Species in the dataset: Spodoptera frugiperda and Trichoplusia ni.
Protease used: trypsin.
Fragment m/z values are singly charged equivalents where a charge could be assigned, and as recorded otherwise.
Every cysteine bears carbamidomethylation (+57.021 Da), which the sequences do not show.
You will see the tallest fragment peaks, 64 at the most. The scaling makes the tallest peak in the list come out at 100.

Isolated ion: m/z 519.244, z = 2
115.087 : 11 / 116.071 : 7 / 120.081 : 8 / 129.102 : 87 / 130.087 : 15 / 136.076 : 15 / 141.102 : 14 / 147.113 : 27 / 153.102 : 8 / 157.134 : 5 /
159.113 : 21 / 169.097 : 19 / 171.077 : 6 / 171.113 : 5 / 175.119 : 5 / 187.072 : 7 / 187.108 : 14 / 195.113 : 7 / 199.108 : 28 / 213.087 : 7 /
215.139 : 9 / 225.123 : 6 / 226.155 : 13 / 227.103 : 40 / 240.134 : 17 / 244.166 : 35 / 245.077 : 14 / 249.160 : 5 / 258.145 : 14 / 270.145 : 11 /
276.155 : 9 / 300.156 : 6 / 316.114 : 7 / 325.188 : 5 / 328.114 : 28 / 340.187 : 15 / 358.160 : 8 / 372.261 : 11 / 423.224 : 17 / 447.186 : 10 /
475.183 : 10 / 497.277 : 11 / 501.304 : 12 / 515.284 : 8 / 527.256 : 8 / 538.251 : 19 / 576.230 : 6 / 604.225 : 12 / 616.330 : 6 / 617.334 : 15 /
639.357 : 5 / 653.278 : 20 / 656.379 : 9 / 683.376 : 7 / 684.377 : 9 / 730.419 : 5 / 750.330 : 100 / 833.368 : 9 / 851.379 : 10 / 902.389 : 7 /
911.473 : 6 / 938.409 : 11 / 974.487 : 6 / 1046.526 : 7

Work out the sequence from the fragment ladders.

Precursor: m/z 519.244; charge: 2+; neutral mass: 1036.473 Da.

y series read C-terminus first; origin at water plus a proton (19.018):
y1 147.113: +128.095 = K
y2 276.155: +129.042 = E
y3 423.224: +147.069 = F
y4 538.251: +115.027 = D
y5 653.278: +115.027 = D
y6 750.330: +97.052 = P
y7 851.379: +101.049 = T
y8 938.409: +87.030 = S
From: last y ion; to: whole peptide (MH+); difference: 99.07 = V

The matched peptide is VSTPDDFEK, calculated mass 1036.471 Da.

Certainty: secure, 99%
Peak assignments:
mz,ion
120.081,imm(F)
129.102,y1-H2O+
130.087,y1-NH3+
147.113,y1+
159.113,a2+
169.097,b2-H2O+
187.108,b2+
258.145,y2-H2O+
270.145,b3-H2O+
276.155,y2+
328.114,int. PDD
423.224,y3+
475.183,int. PDDF
538.251,y4+
604.225,int. PDDFE
653.278,y5+
750.330,y6+
833.368,y7-H2O+
851.379,y7+
938.409,y8+